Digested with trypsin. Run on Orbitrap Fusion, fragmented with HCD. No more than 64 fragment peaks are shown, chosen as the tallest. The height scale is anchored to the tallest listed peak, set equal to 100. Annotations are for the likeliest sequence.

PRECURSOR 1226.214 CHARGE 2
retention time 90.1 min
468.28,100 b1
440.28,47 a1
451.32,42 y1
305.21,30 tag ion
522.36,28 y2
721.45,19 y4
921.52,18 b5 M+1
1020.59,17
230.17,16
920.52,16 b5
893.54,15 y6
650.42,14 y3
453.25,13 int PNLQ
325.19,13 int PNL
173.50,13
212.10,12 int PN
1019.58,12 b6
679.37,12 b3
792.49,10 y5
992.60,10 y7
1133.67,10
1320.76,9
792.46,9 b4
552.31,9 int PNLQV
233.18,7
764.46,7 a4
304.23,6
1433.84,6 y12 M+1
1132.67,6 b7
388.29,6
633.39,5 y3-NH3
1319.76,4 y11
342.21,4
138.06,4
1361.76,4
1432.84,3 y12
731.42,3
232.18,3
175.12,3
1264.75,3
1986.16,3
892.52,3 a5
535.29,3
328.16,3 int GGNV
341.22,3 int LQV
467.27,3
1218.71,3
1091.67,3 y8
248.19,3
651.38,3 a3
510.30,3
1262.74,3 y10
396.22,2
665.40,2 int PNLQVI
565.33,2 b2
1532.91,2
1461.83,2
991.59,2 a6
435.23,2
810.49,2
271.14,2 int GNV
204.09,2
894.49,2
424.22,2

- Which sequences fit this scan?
  [+304.2071]-YPNLQVIGGNVVTAAQAK[+304.2071]
P(correct): 99%
Competing matches: n/a

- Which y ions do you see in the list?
  y1, y2, y3, y4, y5, y6, y7, y8, y10, y11 and y12.

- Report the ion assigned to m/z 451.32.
  At m/z 451.32 the ion is y1, which denotes the last residue (K), charge 1+.

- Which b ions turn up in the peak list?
  b1, b2, b3, b4, b5, b6 and b7.